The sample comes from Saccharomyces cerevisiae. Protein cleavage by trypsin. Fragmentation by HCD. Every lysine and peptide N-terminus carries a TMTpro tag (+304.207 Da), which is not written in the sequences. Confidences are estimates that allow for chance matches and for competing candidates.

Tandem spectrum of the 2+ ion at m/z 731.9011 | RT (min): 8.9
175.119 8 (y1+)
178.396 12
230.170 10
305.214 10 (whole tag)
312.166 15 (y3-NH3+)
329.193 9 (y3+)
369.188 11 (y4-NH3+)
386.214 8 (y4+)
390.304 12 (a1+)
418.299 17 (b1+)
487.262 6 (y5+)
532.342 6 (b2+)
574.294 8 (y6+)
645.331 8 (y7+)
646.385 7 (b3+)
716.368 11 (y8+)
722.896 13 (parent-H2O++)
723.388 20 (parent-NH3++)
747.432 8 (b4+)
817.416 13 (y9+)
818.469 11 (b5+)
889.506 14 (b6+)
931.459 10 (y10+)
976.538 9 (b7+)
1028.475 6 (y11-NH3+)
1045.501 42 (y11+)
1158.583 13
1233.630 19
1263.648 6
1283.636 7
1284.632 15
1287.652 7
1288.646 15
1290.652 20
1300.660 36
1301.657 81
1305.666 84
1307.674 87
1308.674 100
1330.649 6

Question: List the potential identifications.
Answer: {"LNNTAASTGPGR": "very strong"}

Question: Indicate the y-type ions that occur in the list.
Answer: y1, y3, y4, y5, y6, y7, y8, y9, y10 and y11.

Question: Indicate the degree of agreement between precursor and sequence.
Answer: We calculate m/z 731.9003, so the error is +1.1 ppm.

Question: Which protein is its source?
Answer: Prefoldin subunit 6 (YKE2, P52553), residues 103 to 114.

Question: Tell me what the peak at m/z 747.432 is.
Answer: m/z: 747.432 | Ion: b4+ | Description: the first 4 residues (LNNT), charge 1+